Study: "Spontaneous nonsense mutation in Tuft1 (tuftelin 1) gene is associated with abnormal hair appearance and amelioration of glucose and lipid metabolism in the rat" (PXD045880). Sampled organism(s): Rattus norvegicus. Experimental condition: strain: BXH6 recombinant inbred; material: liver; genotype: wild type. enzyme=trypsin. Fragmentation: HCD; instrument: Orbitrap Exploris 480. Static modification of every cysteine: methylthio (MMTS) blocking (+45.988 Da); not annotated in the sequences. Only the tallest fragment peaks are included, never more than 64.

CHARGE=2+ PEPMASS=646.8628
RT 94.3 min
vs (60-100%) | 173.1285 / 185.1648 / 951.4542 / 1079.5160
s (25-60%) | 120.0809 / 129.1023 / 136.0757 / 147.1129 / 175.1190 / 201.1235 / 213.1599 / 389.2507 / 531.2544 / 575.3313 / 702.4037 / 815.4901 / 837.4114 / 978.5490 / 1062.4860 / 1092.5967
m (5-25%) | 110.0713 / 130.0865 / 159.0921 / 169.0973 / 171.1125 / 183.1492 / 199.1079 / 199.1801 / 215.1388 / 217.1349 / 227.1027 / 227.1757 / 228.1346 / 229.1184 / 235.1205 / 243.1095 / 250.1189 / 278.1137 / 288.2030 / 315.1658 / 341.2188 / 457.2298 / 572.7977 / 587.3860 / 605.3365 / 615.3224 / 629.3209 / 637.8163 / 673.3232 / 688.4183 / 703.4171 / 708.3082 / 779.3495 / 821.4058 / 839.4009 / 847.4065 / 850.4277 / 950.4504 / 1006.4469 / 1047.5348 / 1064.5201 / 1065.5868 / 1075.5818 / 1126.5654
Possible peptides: {"SLNYIDLDLVK": "very strong"}
Formula: C59H97N13O19; Calculated monoisotopic mass: 1291.7024 Da; Matched intensity: 30%; Bonds covered: 6 of 10; Species: Rattus norvegicus; Precursor neutral mass: 1291.711 Da; Stretches of unproven order: S1-L2, D6-L9
Identified fragments: y1 (147.1129) | y6 (702.4037) | y7 (815.4901) | y8 (978.5490) | y9 (1092.5967) | b2 (201.1235) | b3 (315.1658) | b9 (1047.5348) | y1-H2O (129.1023) | y1-NH3 (130.0865) | y9-NH3 (1075.5818) | a2 (173.1285) | internal-IDLD (457.2298) | Imm-Y (136.0757)
Likely also present: LVQNCLWTLR/2 at m/z 646.34, with y1 (175.1190) | b2 (213.1599) | y2 (288.2030) | b3 (341.2188) | y3 (389.2507) | y4 (575.3313) | y5 (688.4183) | y6 (837.4114) | y7 (951.4542) | y8 (1079.5160)